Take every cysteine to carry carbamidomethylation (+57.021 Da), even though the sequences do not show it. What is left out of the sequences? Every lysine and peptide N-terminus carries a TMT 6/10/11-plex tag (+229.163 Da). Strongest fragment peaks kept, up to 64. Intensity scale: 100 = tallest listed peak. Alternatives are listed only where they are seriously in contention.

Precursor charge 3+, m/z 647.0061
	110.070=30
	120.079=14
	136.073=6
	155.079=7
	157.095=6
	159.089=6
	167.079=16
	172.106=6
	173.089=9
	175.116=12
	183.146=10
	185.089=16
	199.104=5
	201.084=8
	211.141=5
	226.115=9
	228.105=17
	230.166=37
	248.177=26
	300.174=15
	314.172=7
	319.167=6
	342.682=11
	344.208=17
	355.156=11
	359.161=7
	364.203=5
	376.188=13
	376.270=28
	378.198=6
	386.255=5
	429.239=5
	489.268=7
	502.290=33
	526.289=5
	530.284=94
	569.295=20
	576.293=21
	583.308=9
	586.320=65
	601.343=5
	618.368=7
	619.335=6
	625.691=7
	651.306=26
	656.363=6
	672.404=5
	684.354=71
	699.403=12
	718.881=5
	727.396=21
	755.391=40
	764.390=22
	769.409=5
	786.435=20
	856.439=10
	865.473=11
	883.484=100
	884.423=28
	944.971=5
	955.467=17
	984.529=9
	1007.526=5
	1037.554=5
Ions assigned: 175.12: y1 +R, 319.17: y3 +GS, 376.19: y4 +G, 489.27: y5 +L, 586.32: y6 +P, 699.40: y7 +L, 786.44: y8 +S, 883.48: y9 +P, 984.53: y10 +T, 344.21: b2 +GG, 530.28: b3 +W, 684.35: b5 +PG, 755.39: b6 +A, 955.47: b8 +EA, 359.16: y4-NH3, 569.30: y6-NH3, 769.41: y8-NH3, 865.47: y9-H2O, 1037.55: y11-H2O, 502.29: a3, 656.36: a5, 727.40: a6, 155.08: internal PG, 157.10: internal PS-CO, 167.08: internal PS-H2O, 173.09: internal AT, 183.15: internal LP-CO, 185.09: internal PS, 199.10: internal TP, 201.08: internal AE, 211.14: internal LP, 226.12: internal PGA, 355.16: internal PGAE, 159.09: immonium W, 230.17: intact tag
Top hit: GGWPGAEATPSLPLGGSR
Certainty: confident, 99%
Mass error: -10.2 ppm
Share of listed intensity explained: 68%
Protein's organism: Mus musculus
Precursor neutral mass: 1937.996 Da
Order not fixed by the main ion series: G1-G2, P4-G5, E7-A8, G16-S17

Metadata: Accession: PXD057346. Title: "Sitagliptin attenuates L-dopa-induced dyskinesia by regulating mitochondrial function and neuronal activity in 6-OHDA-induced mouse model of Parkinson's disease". The sample analysed here came from Mus musculus. Conditions of this sample: run type: fraction series; material: striatum; mixed conditions: vehicle + L-dopa and sitagliptin + L-dopa; fraction: fraction 05. Cleaved with trypsin. Peptides were fragmented with HCD and the spectra were recorded on Orbitrap Exploris 240.